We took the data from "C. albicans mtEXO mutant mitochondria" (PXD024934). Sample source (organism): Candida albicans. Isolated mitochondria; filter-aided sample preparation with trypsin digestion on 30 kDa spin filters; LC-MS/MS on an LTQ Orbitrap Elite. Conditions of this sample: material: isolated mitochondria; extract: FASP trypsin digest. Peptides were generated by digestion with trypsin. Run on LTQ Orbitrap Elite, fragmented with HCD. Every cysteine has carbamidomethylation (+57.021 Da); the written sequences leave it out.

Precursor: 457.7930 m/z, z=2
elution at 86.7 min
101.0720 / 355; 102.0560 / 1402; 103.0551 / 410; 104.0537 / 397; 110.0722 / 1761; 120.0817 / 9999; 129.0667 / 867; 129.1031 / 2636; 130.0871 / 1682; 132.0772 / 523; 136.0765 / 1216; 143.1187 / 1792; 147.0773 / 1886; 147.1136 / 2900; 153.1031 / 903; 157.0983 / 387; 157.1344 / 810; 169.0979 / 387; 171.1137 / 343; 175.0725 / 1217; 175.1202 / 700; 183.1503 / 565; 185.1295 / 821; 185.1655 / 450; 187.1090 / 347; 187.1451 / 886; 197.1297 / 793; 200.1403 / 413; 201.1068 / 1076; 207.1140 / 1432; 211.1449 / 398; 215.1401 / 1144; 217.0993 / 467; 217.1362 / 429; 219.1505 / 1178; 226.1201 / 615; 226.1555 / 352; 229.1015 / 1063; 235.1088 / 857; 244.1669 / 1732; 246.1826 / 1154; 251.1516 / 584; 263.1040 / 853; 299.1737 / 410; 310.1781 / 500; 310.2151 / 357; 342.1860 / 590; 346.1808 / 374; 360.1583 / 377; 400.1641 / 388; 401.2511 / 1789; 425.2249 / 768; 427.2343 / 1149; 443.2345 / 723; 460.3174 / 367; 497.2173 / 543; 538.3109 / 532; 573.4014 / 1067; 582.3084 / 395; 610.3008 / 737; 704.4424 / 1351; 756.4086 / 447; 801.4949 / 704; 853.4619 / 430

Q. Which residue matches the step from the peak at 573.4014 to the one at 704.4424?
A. The difference is 131.0410, which corresponds to methionine (M), residue mass 131.0405.

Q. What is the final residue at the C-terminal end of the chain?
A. Lysine, symbol K.

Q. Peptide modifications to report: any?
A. Nope.

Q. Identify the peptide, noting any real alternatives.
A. IPMITIVK, 99%

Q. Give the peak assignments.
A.
m/z 104.0537: imm(M)
m/z 129.1031: y1-H2O
m/z 130.0871: y1-NH3
m/z 147.1136: y1
m/z 183.1503: a2
m/z 211.1449: b2
m/z 246.1826: y2
m/z 342.1860: b3
m/z 346.1808: int. MIT
m/z 401.2511: y7^2
m/z 443.2345: int. PMIT
m/z 460.3174: y4
m/z 538.3109: b5-H2O
m/z 573.4014: y5
m/z 704.4424: y6
m/z 801.4949: y7